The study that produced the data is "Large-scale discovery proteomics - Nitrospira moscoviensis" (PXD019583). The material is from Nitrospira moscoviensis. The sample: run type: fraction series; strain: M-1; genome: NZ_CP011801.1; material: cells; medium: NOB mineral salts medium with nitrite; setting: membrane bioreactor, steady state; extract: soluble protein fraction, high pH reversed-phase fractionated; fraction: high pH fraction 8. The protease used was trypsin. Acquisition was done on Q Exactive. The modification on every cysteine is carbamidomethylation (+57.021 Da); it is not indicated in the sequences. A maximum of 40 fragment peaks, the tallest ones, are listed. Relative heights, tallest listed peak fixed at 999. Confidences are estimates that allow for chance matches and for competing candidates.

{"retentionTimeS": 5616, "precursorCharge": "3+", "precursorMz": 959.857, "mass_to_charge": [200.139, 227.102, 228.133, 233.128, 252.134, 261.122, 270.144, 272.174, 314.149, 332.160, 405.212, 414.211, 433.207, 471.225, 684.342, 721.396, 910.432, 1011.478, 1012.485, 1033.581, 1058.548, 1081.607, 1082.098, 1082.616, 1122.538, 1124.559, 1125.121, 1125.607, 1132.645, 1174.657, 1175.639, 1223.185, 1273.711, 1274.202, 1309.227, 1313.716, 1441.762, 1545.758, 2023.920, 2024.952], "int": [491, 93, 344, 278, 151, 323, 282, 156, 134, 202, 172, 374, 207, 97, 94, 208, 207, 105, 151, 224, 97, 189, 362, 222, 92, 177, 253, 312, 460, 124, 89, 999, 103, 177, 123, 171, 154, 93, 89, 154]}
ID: YPATPVSPASRPVLPPDVPQYFLPLR
Confidence: strong
Could also be: -
PTMs: none | Bonds covered: 9 of 25 | Organism: Nitrospira moscoviensis | Precursor neutral mass: 2876.549 Da
Peak annotations:
| m/z | ion |
|---|---|
| 233.128 | a2 |
| 252.134 | PAT-18 internal |
| 261.122 | b2 |
| 270.144 | PAT internal |
| 314.149 | b3-18 |
| 332.160 | b3 |
| 405.212 | a4 |
| 433.207 | b4 |
| 721.396 | y12(2+) |
| 1033.581 | y8 |
| 1081.607 | y19(2+) |
| 1125.121 | y20(2+) |
| 1132.645 | y9 |
| 1174.657 | y21(2+) |
| 1223.185 | y22(2+) |
| 1273.711 | y23(2+) |
| 1274.202 | y23(2+) isotope |
| 1309.227 | y24(2+) |